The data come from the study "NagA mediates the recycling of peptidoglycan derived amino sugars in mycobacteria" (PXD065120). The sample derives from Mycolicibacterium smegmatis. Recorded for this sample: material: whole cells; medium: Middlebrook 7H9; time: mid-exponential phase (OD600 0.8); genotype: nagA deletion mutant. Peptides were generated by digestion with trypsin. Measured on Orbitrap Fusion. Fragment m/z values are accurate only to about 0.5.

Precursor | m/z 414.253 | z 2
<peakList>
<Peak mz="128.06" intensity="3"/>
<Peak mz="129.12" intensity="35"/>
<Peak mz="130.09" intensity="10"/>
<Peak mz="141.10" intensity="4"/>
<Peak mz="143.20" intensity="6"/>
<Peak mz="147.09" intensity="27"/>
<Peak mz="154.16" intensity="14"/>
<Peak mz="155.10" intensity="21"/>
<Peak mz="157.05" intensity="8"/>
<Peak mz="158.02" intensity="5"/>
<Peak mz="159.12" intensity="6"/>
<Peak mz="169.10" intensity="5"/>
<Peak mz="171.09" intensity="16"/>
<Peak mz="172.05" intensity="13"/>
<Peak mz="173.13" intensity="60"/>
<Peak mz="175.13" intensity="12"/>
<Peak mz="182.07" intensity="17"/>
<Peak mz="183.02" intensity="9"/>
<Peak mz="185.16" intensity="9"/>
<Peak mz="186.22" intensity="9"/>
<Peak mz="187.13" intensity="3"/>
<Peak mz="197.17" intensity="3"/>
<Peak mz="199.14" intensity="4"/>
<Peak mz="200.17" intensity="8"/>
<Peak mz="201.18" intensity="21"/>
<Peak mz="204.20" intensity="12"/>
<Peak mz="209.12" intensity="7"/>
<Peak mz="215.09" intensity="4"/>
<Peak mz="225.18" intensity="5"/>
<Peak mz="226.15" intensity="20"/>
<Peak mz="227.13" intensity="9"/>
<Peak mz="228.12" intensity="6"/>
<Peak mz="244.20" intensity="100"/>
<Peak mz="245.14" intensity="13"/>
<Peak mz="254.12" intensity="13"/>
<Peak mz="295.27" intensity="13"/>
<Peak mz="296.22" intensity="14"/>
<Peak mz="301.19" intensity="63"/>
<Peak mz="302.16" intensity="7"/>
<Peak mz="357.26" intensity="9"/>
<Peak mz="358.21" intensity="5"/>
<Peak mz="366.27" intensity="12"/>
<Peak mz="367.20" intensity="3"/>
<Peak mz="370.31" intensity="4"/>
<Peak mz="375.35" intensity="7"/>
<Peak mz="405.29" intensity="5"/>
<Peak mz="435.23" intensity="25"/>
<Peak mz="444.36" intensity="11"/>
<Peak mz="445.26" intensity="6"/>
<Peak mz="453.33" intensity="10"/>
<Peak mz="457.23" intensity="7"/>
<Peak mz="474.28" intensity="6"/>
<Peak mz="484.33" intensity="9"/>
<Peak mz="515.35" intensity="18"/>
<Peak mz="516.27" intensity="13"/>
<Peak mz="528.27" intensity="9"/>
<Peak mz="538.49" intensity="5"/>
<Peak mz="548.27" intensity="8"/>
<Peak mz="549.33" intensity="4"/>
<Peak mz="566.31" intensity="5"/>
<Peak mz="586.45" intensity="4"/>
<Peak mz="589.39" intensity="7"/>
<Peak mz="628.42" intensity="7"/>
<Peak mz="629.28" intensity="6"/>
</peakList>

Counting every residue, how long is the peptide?
8 residues.

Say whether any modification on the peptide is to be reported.
No reportable modification.

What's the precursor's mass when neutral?
826.491 Da, obtained as 2 × (m/z − 1.00728).

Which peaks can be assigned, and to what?
| m/z | ion |
|---|---|
| 147.09 | y1 +K |
| 244.20 | y2 +P |
| 357.26 | y3 +L |
| 444.36 | y4 +S |
| 515.35 | y5 +A |
| 628.42 | y6 +L |
| 200.17 | b2 +QA |
| 129.12 | y1-H2O |
| 226.15 | y2-H2O |
| 182.07 | b2-H2O |
| 295.27 | b3-H2O |
| 296.22 | b3-NH3 |
| 366.27 | b4-H2O |
| 453.33 | b5-H2O |
| 566.31 | b6-H2O |

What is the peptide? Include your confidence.
QALASLPK (confidence 99%)

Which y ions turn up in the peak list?
y1, y2, y3, y4, y5 and y6.